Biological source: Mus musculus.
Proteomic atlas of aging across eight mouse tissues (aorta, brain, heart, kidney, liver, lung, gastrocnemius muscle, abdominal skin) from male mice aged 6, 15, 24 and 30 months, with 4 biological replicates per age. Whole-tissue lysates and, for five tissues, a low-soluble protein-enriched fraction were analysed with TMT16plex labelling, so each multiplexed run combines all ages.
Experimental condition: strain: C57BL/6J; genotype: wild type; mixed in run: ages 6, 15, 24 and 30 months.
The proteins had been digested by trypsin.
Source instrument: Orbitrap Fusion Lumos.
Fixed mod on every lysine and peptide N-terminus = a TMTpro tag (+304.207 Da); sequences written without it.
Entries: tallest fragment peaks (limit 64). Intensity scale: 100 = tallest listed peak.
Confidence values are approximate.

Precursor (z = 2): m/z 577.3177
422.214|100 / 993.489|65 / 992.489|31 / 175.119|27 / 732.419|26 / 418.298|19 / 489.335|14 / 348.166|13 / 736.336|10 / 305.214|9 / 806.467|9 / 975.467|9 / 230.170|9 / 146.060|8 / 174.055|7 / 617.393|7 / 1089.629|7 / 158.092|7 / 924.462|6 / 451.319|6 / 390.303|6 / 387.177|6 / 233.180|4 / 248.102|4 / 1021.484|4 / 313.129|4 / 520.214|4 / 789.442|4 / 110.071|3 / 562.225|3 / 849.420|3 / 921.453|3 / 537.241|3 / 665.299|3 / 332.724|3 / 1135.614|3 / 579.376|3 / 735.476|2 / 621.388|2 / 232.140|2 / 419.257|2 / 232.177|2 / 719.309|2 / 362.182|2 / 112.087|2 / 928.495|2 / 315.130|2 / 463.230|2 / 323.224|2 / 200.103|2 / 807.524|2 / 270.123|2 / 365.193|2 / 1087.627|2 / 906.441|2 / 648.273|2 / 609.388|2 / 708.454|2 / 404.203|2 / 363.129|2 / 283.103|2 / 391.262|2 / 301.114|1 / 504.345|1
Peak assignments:
* 175.119 = y1
* 365.193 = y2
* 422.214 = y3
* 537.241 = y4
* 665.299 = y5
* 736.336 = y6
* 418.298 = b1
* 489.335 = b2
* 617.393 = b3
* 732.419 = b4
* 789.442 = b5
* 158.092 = y1-NH3
* 348.166 = y2-NH3
* 404.203 = y3-H2O
* 520.214 = y4-NH3
* 648.273 = y5-NH3
* 719.309 = y6-NH3
* 390.303 = a1
* 200.103 = internal AQ
* 248.102 = internal GW[Trp->Kynurenin]
* 301.114 = internal QDG
* 315.130 = internal AQD
* 363.129 = internal DGW[Trp->Kynurenin]
* 112.087 = imm R-NH3
* 305.214 = intact tag
First choice: LAQDGW[Trp->Kynurenin]R
Probability: 90%
PTMs: oxidation to kynurenine on W6 | Elemental formula: C44[13C]7H81N13[15N]2O15 | Theoretical neutral mass: 1152.6212 Da | Precursor mass error: -0.3 ppm | Explained intensity: 54% | Bond coverage: 6 of 6 | Protein: Alpha-N-acetylgalactosaminidase (Naga, Q9QWR8) | Residues: 62-68 | Protein's organism: Mus musculus